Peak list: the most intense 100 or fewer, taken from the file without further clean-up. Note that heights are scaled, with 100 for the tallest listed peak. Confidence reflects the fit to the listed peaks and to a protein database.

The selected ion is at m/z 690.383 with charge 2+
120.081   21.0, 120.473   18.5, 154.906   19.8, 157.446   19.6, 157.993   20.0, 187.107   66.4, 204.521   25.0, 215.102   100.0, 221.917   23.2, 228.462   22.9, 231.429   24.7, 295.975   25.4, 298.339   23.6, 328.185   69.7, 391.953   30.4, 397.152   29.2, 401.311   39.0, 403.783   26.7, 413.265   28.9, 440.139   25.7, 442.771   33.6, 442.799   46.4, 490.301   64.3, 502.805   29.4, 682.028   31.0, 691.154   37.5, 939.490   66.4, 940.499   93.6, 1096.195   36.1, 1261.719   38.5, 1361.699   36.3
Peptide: DVLLSQFSPVFK
Confidence: 90%
Runners-up: none found
Mods: none; Calculated mass: 1378.7497 Da; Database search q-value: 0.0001; Measured neutral mass: 1378.751 Da
Identified fragments: [(120.081, "Imm-F"), (187.107, "a2"), (215.102, "b2"), (328.185, "b3"), (490.301, "y4"), (939.490, "y8")]

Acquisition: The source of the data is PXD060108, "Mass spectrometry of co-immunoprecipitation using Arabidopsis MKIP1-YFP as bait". The sample analysed here came from Arabidopsis thaliana. Sample details: strain: Col-0; extract: anti-YFP co-immunoprecipitate. Proteins were cut into peptides with trypsin. Acquired on Q Exactive. These are deconvoluted peaks, so an ion of higher charge, the precursor included, can appear at its 1+ m/z.